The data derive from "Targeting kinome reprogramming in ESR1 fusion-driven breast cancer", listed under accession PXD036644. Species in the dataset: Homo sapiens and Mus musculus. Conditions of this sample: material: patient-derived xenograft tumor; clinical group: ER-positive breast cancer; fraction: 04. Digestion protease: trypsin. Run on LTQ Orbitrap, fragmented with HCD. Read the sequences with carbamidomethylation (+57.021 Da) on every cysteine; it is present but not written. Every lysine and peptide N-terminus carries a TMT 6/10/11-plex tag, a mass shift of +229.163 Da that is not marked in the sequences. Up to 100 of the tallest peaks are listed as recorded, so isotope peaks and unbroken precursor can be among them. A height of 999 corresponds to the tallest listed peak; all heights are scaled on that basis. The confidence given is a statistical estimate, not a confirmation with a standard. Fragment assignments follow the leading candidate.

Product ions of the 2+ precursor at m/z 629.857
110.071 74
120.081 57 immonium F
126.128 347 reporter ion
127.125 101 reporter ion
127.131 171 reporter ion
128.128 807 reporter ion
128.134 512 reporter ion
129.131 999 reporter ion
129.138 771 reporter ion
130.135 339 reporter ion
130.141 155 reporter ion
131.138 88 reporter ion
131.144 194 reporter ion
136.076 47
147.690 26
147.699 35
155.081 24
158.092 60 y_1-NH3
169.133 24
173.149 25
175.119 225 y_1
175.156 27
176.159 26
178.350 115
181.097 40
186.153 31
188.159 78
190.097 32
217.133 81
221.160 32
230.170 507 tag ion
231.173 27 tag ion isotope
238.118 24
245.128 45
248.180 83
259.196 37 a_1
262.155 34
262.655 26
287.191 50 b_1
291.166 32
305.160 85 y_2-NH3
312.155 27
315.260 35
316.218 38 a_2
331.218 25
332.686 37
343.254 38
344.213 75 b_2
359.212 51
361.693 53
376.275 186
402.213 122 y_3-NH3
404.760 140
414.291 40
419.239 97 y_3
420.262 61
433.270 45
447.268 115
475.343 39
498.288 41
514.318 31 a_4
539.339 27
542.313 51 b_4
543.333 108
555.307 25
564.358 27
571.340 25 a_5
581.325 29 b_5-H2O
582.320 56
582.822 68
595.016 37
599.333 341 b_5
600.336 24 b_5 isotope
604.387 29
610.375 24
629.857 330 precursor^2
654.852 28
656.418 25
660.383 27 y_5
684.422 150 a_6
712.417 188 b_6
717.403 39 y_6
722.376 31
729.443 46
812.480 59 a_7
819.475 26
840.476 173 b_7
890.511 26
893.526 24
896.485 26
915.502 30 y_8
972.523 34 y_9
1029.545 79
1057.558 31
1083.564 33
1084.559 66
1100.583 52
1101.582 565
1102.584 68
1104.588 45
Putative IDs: {"GGPTGLQPFR": "99%"}
Elemental formula: C54[13C]4H92N15[15N]O15
Monoisotopic mass: 1257.7033 Da
Explained intensity: 68%
Bonds covered: 7 of 9
Protein match: Kelch repeat and BTB domain-containing protein 11 (KBTBD11, O94819)
Protein positions: 545-554
Protein's organism: Homo sapiens
Neutral mass: 1257.699 Da